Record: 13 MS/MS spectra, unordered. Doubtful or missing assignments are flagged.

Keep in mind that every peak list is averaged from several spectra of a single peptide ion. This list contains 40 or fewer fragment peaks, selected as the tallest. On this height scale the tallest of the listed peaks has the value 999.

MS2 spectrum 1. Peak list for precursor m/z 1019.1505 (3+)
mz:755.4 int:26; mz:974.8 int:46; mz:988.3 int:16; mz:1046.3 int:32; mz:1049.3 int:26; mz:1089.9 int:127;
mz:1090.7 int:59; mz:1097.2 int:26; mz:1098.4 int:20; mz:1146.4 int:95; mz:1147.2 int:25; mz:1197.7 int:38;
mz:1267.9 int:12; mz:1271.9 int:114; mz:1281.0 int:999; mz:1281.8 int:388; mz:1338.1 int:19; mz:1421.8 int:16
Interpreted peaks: {"y24++": 1281.0, "y20++": 1089.9, "b24++ or y24-H2O++": 1271.9, "y21++": 1146.4, "y19++": 1046.3, "y6": 755.4}
Proposed peptides:
- TNS[+79.9663]LPATLSSSFLTGTQSNSLINQNDHK: 30%
- T[+79.9663]NSLPATLSSSFLTGTQSNSLINQNDHK: 25%
These differ only in where the modification sits.

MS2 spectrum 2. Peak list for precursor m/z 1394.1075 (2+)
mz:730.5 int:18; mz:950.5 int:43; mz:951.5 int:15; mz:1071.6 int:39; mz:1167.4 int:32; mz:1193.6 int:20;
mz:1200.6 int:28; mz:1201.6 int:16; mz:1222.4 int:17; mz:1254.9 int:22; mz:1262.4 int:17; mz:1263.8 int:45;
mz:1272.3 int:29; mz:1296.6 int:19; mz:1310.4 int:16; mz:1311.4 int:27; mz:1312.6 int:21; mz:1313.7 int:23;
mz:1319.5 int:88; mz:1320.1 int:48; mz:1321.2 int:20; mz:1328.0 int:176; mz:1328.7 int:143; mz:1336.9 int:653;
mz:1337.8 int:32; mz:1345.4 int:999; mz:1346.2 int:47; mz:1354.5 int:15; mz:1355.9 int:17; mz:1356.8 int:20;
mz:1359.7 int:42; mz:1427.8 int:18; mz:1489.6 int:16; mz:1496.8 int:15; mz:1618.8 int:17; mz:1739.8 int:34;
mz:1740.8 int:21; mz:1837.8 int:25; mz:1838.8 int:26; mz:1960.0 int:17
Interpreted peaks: {"precursor-H3PO4++": 1345.4, "y22++": 1336.9, "y22-H2O++": 1328.0, "b8": 950.5, "y9": 1071.6, "y15-H3PO4": 1739.8, "b22-H3PO4++": 1272.3, "y10": 1200.6, "y15 13C": 1838.8, "y15": 1837.8, "y11": 1313.7, "y15-H3PO4 13C": 1740.8, "b10": 1193.6, "b14-H3PO4": 1618.8, "y10 13C": 1201.6, "b8 13C": 951.5, "y13-H3PO4": 1496.8}
Proposed peptides:
- NNQHNLNDNES[+79.9663]NLENNIQNNNIK: 90%
Elemental formula: C107H172N39O47P
Intensity explained: 74%
Bond coverage: 6 of 22

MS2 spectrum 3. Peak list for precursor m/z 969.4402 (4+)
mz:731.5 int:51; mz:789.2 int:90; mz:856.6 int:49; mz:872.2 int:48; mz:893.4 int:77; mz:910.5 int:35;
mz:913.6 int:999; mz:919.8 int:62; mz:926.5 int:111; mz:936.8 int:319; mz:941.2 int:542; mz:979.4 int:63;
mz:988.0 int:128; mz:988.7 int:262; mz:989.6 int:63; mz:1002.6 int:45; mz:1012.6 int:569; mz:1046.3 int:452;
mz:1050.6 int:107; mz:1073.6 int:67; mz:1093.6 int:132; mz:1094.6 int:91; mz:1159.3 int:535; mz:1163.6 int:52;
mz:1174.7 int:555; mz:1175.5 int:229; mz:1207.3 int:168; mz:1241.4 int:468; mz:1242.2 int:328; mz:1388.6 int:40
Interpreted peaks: {"y19++": 1159.3, "y20++": 1241.4, "y29+++": 1207.3, "y16++": 988.0, "y26-H3PO4+++": 1050.6, "y6": 789.2, "b14++": 893.4, "b7": 856.6, "y8": 1002.6, "b23-H3PO4++": 1388.6}
Proposed peptides:
- KKLEEDLES[+79.9663]NKYDIDEEDLLEDEGRLNEEER: 80%
- KKLEEDLESNKY[+79.9663]DIDEEDLLEDEGRLNEEER: 10%
These differ only in where the modification sits.

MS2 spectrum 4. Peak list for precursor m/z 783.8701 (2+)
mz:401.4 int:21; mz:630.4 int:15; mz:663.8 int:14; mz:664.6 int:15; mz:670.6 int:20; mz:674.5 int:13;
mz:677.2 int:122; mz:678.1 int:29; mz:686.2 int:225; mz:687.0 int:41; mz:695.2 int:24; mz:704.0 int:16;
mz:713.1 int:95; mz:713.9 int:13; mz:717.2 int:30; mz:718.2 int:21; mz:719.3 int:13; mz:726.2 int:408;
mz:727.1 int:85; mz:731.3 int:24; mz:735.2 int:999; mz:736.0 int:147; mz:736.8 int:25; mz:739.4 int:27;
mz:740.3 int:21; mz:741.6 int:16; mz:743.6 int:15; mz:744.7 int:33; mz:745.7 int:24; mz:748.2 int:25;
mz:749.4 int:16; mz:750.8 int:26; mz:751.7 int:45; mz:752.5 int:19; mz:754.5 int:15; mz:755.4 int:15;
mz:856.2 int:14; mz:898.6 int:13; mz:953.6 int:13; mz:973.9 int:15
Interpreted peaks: {"precursor-H3PO4++": 735.2, "y3": 401.4}
Proposed peptides:
- KLLS[+79.9663]FT[+79.9663]SNDILR: 70%
- KLLS[+79.9663]FTS[+79.9663]NDILR: 25%
These differ only in where the modification sits.

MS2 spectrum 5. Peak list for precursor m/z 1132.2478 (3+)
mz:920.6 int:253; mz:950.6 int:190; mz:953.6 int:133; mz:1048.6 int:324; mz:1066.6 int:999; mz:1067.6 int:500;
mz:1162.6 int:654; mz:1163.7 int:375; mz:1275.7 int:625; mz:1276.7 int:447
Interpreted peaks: {"y10": 1162.6, "y11": 1275.7, "y11 13C": 1276.7, "y10 13C": 1163.7, "y9": 1048.6, "y8": 920.6, "y17-H2O++": 950.6, "b17++": 953.6}
Proposed peptides:
- KSSLETNLIS[+79.9663]PNLINNSTIINQINNMTSLK: 25%
- KSS[+79.9663]LETNLISPNLINNSTIINQINNMTSLK: 10%
- KS[+79.9663]SLETNLISPNLINNSTIINQINNMTSLK: 10%
- KSSLETNLISPNLINNS[+79.9663]TIINQINNMTSLK: 5%
These differ only in where the modification sits.

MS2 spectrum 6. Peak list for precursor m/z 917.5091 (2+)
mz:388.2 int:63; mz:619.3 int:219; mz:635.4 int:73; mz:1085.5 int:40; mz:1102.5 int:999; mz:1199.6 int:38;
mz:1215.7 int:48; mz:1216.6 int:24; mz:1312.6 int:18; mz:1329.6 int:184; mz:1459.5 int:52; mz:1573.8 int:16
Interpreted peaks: {"y9": 1102.5, "b6": 619.3, "y12": 1329.6, "y5": 635.4, "b3-H2O": 388.2, "y10": 1215.7, "y9-NH3": 1085.5, "b11": 1199.6, "y10 13C": 1216.6, "y12-NH3": 1312.6, "b14": 1573.8}
Proposed peptides:
- [+28.0313]-YITVGGIPLQEFINNK: 90%
Elemental formula: C86H136N20O24
Intensity explained: 97%
Bond coverage: 5 of 15

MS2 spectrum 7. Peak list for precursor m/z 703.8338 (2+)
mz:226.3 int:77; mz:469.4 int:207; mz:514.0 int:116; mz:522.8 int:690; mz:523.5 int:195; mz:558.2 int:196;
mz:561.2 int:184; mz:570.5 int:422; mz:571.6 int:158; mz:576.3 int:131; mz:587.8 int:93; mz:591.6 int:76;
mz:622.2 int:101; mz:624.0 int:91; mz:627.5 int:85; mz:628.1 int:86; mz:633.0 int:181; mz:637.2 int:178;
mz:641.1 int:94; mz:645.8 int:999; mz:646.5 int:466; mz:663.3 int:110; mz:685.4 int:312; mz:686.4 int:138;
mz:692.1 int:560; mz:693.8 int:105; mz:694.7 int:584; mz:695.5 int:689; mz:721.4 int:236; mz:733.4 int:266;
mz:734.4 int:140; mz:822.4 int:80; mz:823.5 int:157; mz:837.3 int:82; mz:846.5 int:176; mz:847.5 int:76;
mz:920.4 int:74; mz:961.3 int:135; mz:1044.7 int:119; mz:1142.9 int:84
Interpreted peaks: {"y9-H3PO4++": 522.8, "precursor-H2O++": 694.7, "y5": 570.5, "y6": 733.4, "y4": 469.4, "b4": 561.2, "y7": 846.5, "y5 13C": 571.6, "y6 13C": 734.4, "b5-H3PO4": 576.3, "y9-H3PO4": 1044.7, "b6": 837.3, "y2-H2O": 226.3, "y7 13C": 847.5, "b7-H2O": 920.4}
Proposed peptides:
- YTT[+79.9663]DIYTPKPK: 98%
Elemental formula: C62H96N13O22P
Intensity explained: 38%
Bond coverage: 4 of 10

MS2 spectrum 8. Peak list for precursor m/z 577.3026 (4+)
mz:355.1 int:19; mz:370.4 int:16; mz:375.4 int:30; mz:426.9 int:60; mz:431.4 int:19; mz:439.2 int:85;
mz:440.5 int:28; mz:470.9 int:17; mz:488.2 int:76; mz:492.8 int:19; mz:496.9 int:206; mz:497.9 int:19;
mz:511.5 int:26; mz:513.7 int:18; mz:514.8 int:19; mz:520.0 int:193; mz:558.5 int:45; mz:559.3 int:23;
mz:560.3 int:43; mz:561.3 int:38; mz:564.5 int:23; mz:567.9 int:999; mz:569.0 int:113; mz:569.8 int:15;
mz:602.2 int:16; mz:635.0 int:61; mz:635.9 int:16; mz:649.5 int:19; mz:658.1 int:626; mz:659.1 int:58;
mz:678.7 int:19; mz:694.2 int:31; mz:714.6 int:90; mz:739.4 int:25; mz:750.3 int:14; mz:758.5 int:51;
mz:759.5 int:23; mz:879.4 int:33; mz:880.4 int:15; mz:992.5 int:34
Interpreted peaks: {"y11++": 658.1, "b9++": 496.9, "y9++ or y13+++": 520.0, "y12++": 714.6, "y11+++": 439.2, "y4": 488.2, "b11++": 635.0, "y7++": 426.9, "b5-H2O": 560.3, "b9": 992.5, "b8": 879.4, "b8++": 440.5, "y6": 739.4, "b8 13C": 880.4}
Proposed peptides:
- NLHNVGDELYISVIHNINNK: 99%
Elemental formula: C101H160N30O32
Intensity explained: 48%
Bond coverage: 6 of 19

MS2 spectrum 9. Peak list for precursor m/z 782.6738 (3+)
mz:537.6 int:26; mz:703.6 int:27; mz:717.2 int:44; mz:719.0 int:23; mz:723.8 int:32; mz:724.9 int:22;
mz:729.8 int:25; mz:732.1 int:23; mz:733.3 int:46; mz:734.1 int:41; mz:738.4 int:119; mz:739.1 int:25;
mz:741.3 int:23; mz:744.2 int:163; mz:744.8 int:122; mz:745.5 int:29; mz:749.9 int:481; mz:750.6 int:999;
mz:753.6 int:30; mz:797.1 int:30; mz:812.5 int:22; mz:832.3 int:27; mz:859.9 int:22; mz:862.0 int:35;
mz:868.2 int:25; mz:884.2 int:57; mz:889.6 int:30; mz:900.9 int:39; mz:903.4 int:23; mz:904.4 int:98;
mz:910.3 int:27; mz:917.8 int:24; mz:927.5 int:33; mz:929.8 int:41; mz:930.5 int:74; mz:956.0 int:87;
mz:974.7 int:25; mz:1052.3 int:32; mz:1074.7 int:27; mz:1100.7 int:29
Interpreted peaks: {"precursor-H3PO4+++": 749.9, "y8": 927.5, "b12-H3PO4++": 719.0, "b7": 903.4, "y7": 812.5}
Proposed peptides:
- MRNEENES[+79.9663]TTFDNSTLIHK: 55%
- MRNEENEST[+79.9663]TFDNSTLIHK: 20%
- MRNEENESTT[+79.9663]FDNSTLIHK: 15%
These differ only in where the modification sits.

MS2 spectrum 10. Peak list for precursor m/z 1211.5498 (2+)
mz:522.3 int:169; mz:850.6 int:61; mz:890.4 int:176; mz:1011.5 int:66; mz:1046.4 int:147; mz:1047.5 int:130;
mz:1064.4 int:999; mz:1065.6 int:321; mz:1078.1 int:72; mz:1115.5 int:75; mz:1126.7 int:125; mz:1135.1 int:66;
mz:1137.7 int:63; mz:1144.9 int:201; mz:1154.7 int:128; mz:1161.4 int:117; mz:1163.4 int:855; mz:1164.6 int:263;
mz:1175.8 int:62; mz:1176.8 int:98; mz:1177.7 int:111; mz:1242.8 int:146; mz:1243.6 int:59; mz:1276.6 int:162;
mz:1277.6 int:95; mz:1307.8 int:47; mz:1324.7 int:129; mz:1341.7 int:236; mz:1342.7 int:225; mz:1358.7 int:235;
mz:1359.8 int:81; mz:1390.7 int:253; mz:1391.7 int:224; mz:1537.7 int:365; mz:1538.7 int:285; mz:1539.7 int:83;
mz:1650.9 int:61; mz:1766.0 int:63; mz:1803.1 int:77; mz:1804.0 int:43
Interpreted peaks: {"y9": 1064.4, "y10": 1163.4, "y13": 1537.7, "y9 13C": 1065.6, "y13 13C": 1538.7, "y10 13C": 1164.6, "y12": 1390.7, "b13-NH3": 1341.7, "b13": 1358.7, "b13-NH3 13C": 1342.7, "y12 13C": 1391.7, "y7": 890.4, "y4": 522.3, "y11": 1276.6, "y9-H2O": 1046.4, "b12-NH3": 1242.8, "y20++": 1126.7, "y11 13C": 1277.6, "b13 13C": 1359.8, "b18-H3PO4": 1803.1, "y14": 1650.9, "b12-NH3 13C": 1243.6, "b18-H3PO4 13C": 1804.0}
Proposed peptides:
- GITTGNNNIFNLVSSSNS[+79.9663]PYDK: 50%
- GITTGNNNIFNLVSSSNSPY[+79.9663]DK: 15%
- GITTGNNNIFNLVSSS[+79.9663]NSPYDK: 15%
- GITTGNNNIFNLVSS[+79.9663]SNSPYDK: 10%
These differ only in where the modification sits.

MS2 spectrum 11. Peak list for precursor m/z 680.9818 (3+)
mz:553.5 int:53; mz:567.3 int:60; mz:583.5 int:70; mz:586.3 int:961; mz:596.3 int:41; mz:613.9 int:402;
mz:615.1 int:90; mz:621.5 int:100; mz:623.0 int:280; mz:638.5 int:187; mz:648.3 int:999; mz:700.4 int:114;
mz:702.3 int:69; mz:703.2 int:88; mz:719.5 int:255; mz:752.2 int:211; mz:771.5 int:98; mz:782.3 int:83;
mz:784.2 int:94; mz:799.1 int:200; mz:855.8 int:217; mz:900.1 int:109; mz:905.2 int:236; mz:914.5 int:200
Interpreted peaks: {"precursor-H3PO4+++": 648.3, "y5": 586.3, "b11-H3PO4++": 623.0, "b12-H2O++": 719.5}
Proposed peptides:
- S[+79.9663]QLMENSSKEQLPDLNK: 35%
- SQLMENSS[+79.9663]KEQLPDLNK: 15%
- SQLMENS[+79.9663]SKEQLPDLNK: 10%
These differ only in where the modification sits.

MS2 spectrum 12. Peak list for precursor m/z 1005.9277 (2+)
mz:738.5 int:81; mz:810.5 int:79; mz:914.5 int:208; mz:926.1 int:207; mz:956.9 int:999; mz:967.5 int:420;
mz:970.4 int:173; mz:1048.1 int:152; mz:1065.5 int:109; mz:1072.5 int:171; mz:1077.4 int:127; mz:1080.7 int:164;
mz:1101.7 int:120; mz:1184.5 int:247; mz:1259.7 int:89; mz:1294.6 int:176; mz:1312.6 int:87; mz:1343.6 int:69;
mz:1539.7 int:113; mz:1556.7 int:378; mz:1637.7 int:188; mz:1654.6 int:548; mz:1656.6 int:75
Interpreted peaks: {"precursor-H3PO4++": 956.9, "b13": 1654.6, "y13": 1556.7, "y8-H3PO4": 914.5, "b13-NH3": 1637.7, "y11-H2O": 1294.6, "y13-NH3": 1539.7, "y11": 1312.6, "b6-H2O": 810.5, "y12-H3PO4": 1343.6}
Proposed peptides:
- YYQDEEGNFNS[+79.9663]NIPIK: 90%
Elemental formula: C86H124N21O33P
Intensity explained: 57%
Bond coverage: 3 of 15

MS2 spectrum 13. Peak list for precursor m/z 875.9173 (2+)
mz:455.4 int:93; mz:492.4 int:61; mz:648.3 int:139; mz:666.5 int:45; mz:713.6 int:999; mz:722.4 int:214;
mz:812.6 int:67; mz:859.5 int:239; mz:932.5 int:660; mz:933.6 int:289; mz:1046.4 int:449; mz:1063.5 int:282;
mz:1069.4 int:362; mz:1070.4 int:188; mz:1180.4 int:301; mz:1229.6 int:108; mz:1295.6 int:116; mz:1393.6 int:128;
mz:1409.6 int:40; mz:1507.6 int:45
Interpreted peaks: {"y12-H3PO4++": 713.6, "y7 or b8": 932.5, "b9": 1046.4, "y8": 1069.4, "y9-NH3": 1180.4, "y8 13C": 1070.4, "y11-NH3": 1393.6, "b11-H3PO4": 1229.6, "b4": 455.4}
Proposed peptides:
- NILNVQHLNS[+79.9663]NYNK: 75%
- NILNVQHLNSNY[+79.9663]NK: 15%
These differ only in where the modification sits.

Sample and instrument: The material is from Plasmodium falciparum. MS2 fragmentation method: CID. Fragment masses are of low resolution, good to about 0.5 m/z.